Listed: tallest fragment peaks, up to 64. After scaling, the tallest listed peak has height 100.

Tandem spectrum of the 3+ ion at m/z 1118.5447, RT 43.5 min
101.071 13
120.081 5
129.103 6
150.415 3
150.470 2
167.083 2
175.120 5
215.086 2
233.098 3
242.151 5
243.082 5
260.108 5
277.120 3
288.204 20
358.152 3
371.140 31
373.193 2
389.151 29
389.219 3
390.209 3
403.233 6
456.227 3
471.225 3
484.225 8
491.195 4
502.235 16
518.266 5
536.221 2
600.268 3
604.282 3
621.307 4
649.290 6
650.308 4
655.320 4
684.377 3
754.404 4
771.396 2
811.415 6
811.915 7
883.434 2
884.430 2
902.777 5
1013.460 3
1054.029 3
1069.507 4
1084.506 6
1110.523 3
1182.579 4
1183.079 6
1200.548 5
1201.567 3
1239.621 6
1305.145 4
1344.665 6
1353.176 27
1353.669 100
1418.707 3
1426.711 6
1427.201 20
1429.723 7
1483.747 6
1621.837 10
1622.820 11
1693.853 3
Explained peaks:
y(1): 175.12
y(2): 288.20
y(3): 403.23
y(4): 518.27
y(5): 655.32
y(6): 754.40
y(7): 883.43
y(8): 1069.51
y(9): 1200.55
y(10)++: 650.31
y(13): 1621.84
y(13)++: 811.42
y(20)++: 1182.58
y(23)++: 1353.18
y(24)++: 1426.71
b(3): 389.15
b(4): 502.24
b(5): 649.29
b(24)++: 1418.71
y(23)-NH3++: 1344.67
b(2)-H2O: 243.08
b(3)-H2O: 371.14
b(4)-H2O: 484.23
a(2): 233.10
a(5): 621.31
QL internal: 242.15
MQ internal: 260.11
MQL internal: 373.19
QLF internal: 389.22
PKVMWE internal: 771.40
Imm-Q: 101.07
Imm-F: 120.08
y(13)++ M+1: 811.92
y(7) M+1: 884.43
y(20)++ M+1: 1183.08
Matches:
- EMQLFPMLEENGIEAPPKVMWEVHDDIR 0.99
Modifications: none
Elemental formula: C149H229N37O45S3
Intensity explained: 55%
Protein match: Sensory box protein (DVU_2590, Q728L3)
Protein's organism: Nitratidesulfovibrio vulgaris
Measured neutral mass: 3352.612 Da

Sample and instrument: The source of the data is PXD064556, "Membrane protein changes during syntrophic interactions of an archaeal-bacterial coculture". The study covers Nitratidesulfovibrio vulgaris str. Hildenborough and Methanococcus maripaludis S2. Sample details: material: whole cells; medium: CCMA medium, anaerobic, 37 °C; time: stationary phase. Peptides were produced with trypsin as the protease. Fragment spectra were generated by HCD and measured on Orbitrap Exploris 480.